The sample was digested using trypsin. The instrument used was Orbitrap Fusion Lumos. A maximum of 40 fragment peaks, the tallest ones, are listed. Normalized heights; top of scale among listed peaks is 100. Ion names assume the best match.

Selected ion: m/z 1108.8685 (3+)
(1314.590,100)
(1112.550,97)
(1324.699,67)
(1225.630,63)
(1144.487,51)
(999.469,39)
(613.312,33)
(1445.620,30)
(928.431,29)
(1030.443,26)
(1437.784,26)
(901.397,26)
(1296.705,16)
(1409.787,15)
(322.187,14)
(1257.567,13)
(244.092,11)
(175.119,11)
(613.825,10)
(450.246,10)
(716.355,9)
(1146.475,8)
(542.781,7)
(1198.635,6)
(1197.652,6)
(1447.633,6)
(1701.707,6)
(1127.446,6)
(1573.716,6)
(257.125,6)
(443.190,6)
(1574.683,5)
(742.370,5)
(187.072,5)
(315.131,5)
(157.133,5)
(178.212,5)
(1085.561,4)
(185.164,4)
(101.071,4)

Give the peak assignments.
175.119 -> y1; 322.187 -> y2; 450.246 -> y3; 613.312 -> y4; 901.397 -> y6; 1030.443 -> y7; 1144.487 -> y8; 1257.567 -> y9; 1314.590 -> y10; 1445.620 -> y11; 716.355 -> b6; 928.431 -> b8; 999.469 -> b9; 1112.550 -> b10; 1225.630 -> b11; 1324.699 -> b12; 1437.784 -> b13; 1127.446 -> y8-NH3; 157.133 -> a2; 1296.705 -> a12; 1409.787 -> a13; 187.072 -> internal DA; 244.092 -> internal NE; 257.125 -> internal GAQ; 315.131 -> internal GEGA; 101.071 -> imm(Q)

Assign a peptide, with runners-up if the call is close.
AIC(cam)QSRPDAIIVIGEGAQMGINEC(cam)QYQFR
Posterior probability: 0.99

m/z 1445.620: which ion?
m/z 1445.620 is labelled y11, which refers to the last 11 residues (MGINECQYQFR), charge 1+.

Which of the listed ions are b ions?
b6, b8, b9, b10, b11, b12 and b13.

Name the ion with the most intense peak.
The peak at m/z 1314.590 comes from y10, that is, the last 10 residues (GINECQYQFR), charge 1+.